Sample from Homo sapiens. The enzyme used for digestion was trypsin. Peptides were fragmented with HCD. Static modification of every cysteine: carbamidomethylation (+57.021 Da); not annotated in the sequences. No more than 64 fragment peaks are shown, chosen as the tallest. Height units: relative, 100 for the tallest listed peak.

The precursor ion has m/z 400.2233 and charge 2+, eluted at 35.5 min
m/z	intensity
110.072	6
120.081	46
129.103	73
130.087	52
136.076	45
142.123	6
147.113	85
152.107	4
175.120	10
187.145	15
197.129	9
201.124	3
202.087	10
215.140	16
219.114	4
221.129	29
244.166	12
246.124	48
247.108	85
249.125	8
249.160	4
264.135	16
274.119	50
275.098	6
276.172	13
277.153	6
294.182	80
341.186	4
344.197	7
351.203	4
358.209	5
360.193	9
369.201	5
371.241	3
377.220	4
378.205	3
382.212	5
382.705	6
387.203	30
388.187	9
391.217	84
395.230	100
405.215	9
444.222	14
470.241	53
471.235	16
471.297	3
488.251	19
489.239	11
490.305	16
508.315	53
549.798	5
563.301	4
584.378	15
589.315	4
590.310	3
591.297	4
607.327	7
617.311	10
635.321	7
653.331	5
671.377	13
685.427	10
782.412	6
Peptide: QYLTFK - 99%
Calculated monoisotopic mass: 798.4276 Da; Precursor mass error: +5.6 ppm; Intensity explained: 69%; Source protein: N-acetylgalactosaminyltransferase 7 (GALNT7, Q86SF2); Position in protein: 111-116; Neutral mass: 798.432 Da; Order taken from the database: none
Fragment annotation:
* 395.230 = y(3)
* 147.113 = y(1)
* 391.217 = parent-H2O^2
* 294.182 = y(2)
* 129.103 = y(1)-H2O
* 508.315 = y(4)
* 130.087 = y(1)-NH3
* 274.119 = b(2)-H2O
* 120.081 = imm F
* 136.076 = imm Y
* 387.203 = b(3)-H2O
* 221.129 = int. TF-CO
* 488.251 = b(4)-H2O
* 264.135 = a(2)
* 490.305 = y(4)-H2O
* 215.140 = int. LT
* 187.145 = int. LT-CO
* 671.377 = y(5)
* 276.172 = y(2)-H2O
* 489.239 = b(4)-NH3
* 197.129 = int. LT-H2O
* 405.215 = b(3)
* 388.187 = b(3)-NH3
* 249.125 = int. TF
* 635.321 = b(5)-H2O
* 277.153 = y(2)-NH3
* 653.331 = b(5)
* 377.220 = a(3)
* 378.205 = y(3)-NH3